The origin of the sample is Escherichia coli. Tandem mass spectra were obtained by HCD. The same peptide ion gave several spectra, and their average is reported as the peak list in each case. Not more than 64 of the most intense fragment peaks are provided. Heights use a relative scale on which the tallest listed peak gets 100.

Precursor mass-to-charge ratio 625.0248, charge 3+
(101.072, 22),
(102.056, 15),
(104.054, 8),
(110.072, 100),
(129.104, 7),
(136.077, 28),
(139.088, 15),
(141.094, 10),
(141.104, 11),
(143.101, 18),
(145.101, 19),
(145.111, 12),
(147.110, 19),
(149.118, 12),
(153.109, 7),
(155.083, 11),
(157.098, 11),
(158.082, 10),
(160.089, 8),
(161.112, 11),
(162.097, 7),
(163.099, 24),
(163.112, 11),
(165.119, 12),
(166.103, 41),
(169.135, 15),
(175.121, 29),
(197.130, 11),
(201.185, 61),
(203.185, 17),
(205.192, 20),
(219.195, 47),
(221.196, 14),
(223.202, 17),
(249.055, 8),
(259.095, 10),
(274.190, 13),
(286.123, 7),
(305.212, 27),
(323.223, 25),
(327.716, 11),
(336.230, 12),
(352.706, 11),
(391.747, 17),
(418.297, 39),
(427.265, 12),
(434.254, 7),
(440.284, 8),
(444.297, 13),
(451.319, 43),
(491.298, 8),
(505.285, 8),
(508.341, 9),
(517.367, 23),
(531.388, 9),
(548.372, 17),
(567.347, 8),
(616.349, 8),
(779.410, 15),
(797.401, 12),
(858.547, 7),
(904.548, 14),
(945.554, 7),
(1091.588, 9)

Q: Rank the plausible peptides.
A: (itraq8)-IVHQAQIYGDAVVR, 99%

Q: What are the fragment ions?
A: 110.072 imm(H); 418.297 b1; 175.121 y1; 136.077 imm(Y); 305.212 tag ion; 517.367 b2; 101.072 imm(Q); 391.747 b4 2+; 779.410 y7; 274.190 y2; 444.297 y4; 427.265 b5 2+; 327.716 b3 2+; 1091.588 y10; 491.298 b6 2+; 616.349 y6